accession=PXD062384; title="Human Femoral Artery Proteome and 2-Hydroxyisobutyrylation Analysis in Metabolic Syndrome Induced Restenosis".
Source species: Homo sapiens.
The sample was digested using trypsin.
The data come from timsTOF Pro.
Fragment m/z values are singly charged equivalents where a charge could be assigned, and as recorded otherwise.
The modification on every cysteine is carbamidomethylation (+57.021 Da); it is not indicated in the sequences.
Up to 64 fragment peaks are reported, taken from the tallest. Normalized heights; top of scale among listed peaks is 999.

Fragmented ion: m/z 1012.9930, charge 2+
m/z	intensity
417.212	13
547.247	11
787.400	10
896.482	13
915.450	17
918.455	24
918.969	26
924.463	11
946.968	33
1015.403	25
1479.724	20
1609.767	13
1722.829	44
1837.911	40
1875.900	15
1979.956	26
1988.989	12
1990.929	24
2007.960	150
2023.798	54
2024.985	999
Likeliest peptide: KINESTQNWHQLENIGN
Certainty: very likely, 90%
PTMs: none; Molecular formula: C86H133N27O30; Calculated monoisotopic mass: 2023.9712 Da; Error: +0.1 ppm; Bond coverage: 8 of 16; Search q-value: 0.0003; Protein: Calponin-1 (CNN1, P51911); Position in protein: 74-90; Protein's organism: Homo sapiens; Precursor neutral mass: 2023.971 Da; Peptide ends: one end was not made by the enzyme
Annotation:
417.212	13	y4
547.247	11	y9-NH3²⁺
787.400	10	y7
896.482	13	n/a
915.450	17	b8
918.455	24	b15²⁺
918.969	26	n/a
924.463	11	y8
946.968	33	b16²⁺
1015.403	25	n/a
1479.724	20	b12
1609.767	13	n/a
1722.829	44	b14
1837.911	40	n/a
1875.900	15	b16-NH3
1979.956	26	n/a
1988.989	12	n/a
1990.929	24	n/a
2007.960	150	n/a
2023.798	54	n/a
2024.985	999	parent